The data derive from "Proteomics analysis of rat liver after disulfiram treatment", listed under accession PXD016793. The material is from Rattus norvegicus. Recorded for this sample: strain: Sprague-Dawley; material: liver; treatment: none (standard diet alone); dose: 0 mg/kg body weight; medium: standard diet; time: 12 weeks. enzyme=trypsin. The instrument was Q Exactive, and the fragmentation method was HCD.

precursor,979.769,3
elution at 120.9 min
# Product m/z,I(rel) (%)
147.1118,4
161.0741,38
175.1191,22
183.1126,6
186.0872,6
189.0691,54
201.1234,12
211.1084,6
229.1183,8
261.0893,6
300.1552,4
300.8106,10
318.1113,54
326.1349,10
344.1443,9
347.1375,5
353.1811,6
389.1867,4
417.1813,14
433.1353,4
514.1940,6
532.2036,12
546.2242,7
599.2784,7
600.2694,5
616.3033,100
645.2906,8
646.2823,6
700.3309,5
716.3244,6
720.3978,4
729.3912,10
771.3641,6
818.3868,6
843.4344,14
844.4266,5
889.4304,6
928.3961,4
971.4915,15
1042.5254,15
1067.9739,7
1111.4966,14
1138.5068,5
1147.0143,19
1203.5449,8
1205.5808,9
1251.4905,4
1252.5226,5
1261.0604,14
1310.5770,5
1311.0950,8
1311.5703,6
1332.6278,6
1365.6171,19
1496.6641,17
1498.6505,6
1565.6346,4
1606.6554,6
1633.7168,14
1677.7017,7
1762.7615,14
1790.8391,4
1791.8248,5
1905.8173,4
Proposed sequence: GMEVDIASGMAIEHMC[Carbamidomethyl]YAQNIPTQDR 99%
Mods: carbamidomethylation on C16
Molecular formula: C121H193N35O42S4
Theoretical neutral mass: 2936.2925 Da
Share of listed intensity explained: 79%
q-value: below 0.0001
Organism: Rattus norvegicus
Measured neutral mass: 2936.285 Da
Annotation: {"y(1)": 175.1191, "y(5)": 616.3033, "y(6)": 729.3912, "y(7)": 843.4344, "y(8)": 971.4915, "y(9)": 1042.5254, "y(10)": 1205.5808, "y(11)": 1365.6171, "y(12)": 1496.6641, "y(13)": 1633.7168, "y(14)": 1762.7615, "y(18)^2": 1067.9739, "y(19)^2": 1111.4966, "y(20)^2": 1147.0143, "y(21)^2": 1203.5449, "y(22)^2": 1261.0604, "y(23)^2": 1310.5770, "b(2)": 189.0691, "b(3)": 318.1113, "b(4)": 417.1813, "b(5)": 532.2036, "b(6)": 645.2906, "b(7)": 716.3244, "y(5)-NH3": 599.2784, "y(20)-NH3^2": 1138.5068, "b(5)-H2O": 514.1940, "a(2)": 161.0741, "a(4)": 389.1867, "int. EV-CO": 201.1234, "int. EV-H2O": 211.1084, "int. EV": 229.1183, "int. ME": 261.0893, "int. DIA": 300.1552, "int. EVD-H2O": 326.1349, "int. EVD": 344.1443, "int. ASGM": 347.1375}